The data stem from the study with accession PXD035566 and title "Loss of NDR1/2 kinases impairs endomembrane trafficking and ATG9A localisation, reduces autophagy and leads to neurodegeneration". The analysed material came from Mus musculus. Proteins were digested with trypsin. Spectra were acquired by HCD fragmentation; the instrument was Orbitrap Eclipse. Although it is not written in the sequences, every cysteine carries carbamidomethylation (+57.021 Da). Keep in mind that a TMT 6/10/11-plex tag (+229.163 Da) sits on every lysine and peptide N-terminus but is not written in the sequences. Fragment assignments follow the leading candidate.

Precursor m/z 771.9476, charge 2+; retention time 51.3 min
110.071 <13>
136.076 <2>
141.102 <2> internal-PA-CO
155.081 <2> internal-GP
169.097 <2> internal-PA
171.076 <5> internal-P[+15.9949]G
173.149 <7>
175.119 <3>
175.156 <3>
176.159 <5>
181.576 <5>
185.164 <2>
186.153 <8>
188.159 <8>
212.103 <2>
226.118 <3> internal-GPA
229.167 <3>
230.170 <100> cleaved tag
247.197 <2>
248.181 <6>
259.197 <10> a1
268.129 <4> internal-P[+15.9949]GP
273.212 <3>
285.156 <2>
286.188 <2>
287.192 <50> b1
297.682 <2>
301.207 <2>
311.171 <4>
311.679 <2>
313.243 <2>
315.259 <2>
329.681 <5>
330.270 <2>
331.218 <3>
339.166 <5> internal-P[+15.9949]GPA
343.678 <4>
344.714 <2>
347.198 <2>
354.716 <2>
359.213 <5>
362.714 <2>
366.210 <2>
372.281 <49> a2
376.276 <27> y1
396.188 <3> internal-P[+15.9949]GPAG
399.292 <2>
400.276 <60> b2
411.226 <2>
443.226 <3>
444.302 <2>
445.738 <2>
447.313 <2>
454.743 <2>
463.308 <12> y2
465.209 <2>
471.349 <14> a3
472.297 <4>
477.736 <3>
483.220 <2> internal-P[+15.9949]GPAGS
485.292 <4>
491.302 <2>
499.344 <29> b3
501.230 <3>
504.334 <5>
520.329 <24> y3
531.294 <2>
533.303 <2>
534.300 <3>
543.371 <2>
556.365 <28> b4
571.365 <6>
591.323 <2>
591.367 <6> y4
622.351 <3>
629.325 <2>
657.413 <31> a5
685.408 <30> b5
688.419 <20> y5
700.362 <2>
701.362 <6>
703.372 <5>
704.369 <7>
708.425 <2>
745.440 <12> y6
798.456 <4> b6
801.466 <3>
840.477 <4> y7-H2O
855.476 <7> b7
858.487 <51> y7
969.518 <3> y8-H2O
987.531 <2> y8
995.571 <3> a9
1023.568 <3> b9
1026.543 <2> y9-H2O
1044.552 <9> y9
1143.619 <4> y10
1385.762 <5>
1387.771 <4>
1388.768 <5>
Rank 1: GLVGEP[+15.9949]GPAGSK, strong
PTMs: oxidation on P6
Calculated mass: 1541.8819 Da
Share of listed intensity explained: 75%
Backbone bonds with an ion: 11 of 11
Protein's organism: Mus musculus
Precursor neutral mass: 1541.881 Da
Order taken from the database: none